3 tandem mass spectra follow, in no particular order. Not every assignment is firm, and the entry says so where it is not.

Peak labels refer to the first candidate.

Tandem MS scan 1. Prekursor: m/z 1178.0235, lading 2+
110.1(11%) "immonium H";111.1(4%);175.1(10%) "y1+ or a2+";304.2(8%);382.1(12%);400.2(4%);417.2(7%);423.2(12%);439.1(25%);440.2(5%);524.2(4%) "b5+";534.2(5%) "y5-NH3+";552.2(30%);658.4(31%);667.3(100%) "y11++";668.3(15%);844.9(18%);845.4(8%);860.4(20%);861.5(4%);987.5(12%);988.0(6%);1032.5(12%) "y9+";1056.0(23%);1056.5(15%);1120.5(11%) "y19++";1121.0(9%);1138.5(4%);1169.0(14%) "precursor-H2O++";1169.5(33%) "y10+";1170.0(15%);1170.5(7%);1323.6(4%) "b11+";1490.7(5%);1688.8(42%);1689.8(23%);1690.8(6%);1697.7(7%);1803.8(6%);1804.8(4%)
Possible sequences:
- DSGTYQGQWYHGMRHGYGVR (fairly high, 90%)
Modifications: none
Theoretical neutral mass: 2354.0399 Da
Measured neutral mass: 2354.032 Da
Specificity: one end was not made by the enzyme

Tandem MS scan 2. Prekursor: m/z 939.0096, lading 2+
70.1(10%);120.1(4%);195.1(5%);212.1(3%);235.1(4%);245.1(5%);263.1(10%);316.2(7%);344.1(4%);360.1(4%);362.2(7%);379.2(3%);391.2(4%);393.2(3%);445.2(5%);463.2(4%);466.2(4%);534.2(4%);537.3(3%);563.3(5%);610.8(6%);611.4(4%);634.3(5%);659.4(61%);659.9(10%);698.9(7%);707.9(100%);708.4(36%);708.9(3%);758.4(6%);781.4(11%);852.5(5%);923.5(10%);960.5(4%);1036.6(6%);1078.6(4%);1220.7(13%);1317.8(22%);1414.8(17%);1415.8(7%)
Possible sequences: no peptide assigned
Measured neutral mass: 1876.005 Da

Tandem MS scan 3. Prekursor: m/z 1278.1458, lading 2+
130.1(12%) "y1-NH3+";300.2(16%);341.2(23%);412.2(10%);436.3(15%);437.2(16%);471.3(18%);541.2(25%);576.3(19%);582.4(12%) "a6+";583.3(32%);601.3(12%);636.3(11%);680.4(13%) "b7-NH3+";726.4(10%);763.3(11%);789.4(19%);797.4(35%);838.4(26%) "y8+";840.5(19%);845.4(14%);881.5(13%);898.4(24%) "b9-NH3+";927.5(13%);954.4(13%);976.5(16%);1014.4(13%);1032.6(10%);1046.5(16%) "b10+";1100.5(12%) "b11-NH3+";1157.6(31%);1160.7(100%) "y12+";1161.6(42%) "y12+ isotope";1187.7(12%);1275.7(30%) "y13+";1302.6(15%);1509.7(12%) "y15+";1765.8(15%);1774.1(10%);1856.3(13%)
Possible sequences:
- GVIINLSSMMAYDPPAGLVTYGASK (low, 60%)
Measured neutral mass: 2554.277 Da

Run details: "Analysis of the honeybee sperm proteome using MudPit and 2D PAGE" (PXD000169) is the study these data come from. This one is from Apis mellifera. The study catalogues the proteins of honeybee sperm. Sperm was separated from seminal fluid of pooled ejaculates from sexually mature males and analysed by 2D PAGE with LC-MS of spots and by gel-free MudPIT. Sample details: material: sperm; time: adult male, 2-3 weeks after emergence; method: MudPIT, strong cation exchange then C18, Agilent QTOF. Digestion: trypsin. MS2 resolution: low (0.5 m/z tolerance).